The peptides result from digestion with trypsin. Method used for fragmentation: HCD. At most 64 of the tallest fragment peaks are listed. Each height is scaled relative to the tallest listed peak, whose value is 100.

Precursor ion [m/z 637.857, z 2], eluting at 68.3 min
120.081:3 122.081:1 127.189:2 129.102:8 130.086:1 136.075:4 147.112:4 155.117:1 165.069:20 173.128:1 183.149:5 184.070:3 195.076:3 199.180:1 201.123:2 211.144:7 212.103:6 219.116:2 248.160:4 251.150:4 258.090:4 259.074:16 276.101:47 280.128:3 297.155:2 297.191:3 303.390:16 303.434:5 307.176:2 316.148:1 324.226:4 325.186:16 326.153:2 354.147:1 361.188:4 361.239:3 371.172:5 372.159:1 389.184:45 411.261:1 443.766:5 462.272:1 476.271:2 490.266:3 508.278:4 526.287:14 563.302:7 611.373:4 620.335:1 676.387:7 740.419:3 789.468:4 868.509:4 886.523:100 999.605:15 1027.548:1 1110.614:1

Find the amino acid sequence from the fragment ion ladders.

Precursor m/z 637.857, charge 2+, neutral mass 1273.699 Da.

y ladder (C-terminus first), start = water + proton (19.018):
y1 147.112: +128.094 = K
y2 248.160: +101.048 = T
y4 476.271: +228.111 = a gap consistent with D + L/I, or E + V, or M + P
y5 563.302: +87.031 = S
y6 676.387: +113.085 = L/I
y7 789.468: +113.081 = L/I
y8 886.523: +97.055 = P
y9 999.605: +113.082 = L/I
MH+ exceeds the last y ion by 275.10, corresponding to a gap consistent with M(+15.99) + Q

b series read N-terminus first; origin at a proton (1.007):
b2 276.101: +275.094 = a gap consistent with M(+15.99) + Q
b3 389.184: +113.083 = L/I
b ion 1027.548: +638.364 = an unassigned stretch
The gap from the last b ion to the whole peptide (MH+, less water) is 229.15, which corresponds to a gap consistent with K + T

Combined: <275.094>LPLLS<228.111>TK. These steps give only the mass of each gap. Read L as L or I.

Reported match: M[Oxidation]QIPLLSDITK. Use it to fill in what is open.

M[Oxidation]Q accounts for the 275.094 gap (calc. 275.094).
DI accounts for the 228.111 gap (calc. 228.111).
The peptide's calculated mass is 1273.695 Da.

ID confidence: 99%
Annotated peaks:
129.102  y1-H2O+
130.086  y1-NH3+
147.112  y1+
173.128  int. LS-CO
183.149  int. IP-CO
201.123  int. LS
211.144  int. IP
212.103  b2-CH4SO+
248.160  y2+
258.090  b2-H2O+
259.074  b2-NH3+
276.101  b2+
316.148  int. LSD
324.226  int. IPL
325.186  b3-CH4SO+
361.188  a3+
371.172  b3-H2O+
372.159  b3-NH3+
389.184  b3+
411.261  int. PLLS
443.766  y8++
476.271  y4+
526.287  int. PLLSD
563.302  y5+
676.387  y6+
789.468  y7+
868.509  y8-H2O+
886.523  y8+
999.605  y9+
1027.548  b9+